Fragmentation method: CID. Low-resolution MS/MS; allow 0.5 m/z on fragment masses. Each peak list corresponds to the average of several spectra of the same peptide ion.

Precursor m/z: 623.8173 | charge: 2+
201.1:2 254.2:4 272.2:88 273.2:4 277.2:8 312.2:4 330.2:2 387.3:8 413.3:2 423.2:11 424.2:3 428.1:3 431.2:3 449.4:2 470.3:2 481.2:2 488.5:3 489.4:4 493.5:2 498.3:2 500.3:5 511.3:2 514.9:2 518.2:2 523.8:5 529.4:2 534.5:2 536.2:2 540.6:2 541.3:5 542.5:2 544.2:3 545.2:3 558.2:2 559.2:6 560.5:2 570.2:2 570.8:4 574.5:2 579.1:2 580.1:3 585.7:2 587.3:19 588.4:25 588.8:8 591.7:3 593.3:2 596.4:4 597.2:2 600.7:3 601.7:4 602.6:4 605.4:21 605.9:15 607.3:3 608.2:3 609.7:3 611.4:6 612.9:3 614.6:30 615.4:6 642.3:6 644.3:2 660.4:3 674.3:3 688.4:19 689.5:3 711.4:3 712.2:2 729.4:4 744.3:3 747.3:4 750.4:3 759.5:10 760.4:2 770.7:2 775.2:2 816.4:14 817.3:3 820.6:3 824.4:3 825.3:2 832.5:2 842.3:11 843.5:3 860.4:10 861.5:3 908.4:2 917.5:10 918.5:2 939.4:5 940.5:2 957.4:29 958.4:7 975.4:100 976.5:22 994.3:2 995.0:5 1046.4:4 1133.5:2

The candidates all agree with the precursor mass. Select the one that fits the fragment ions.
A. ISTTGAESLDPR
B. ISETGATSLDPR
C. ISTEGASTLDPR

B = ISETGATSLDPR.

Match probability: 99%
What each peak is: 254.2 = y2-H2O, 272.2 = y2, 312.2 = b3-H2O, 330.2 = b3, 387.3 = y3, 431.2 = b4, 500.3 = y4, 523.8 = y10++, 541.3 = b6-H2O, 559.2 = b6, 587.3 = y5, 614.6 = prec-H2O++, 642.3 = b7-H2O, 660.4 = b7, 688.4 = y6, 689.5 = y6 isotope, 729.4 = b8-H2O, 747.3 = b8, 759.5 = y7, 760.4 = y7 isotope, 816.4 = y8, 817.3 = y8 isotope, 842.3 = b9-H2O, 860.4 = b9, 861.5 = b9 isotope, 917.5 = y9, 918.5 = y9 isotope, 957.4 = b10-H2O, 958.4 = b10-H2O isotope, 975.4 = b10, 976.5 = b10 isotope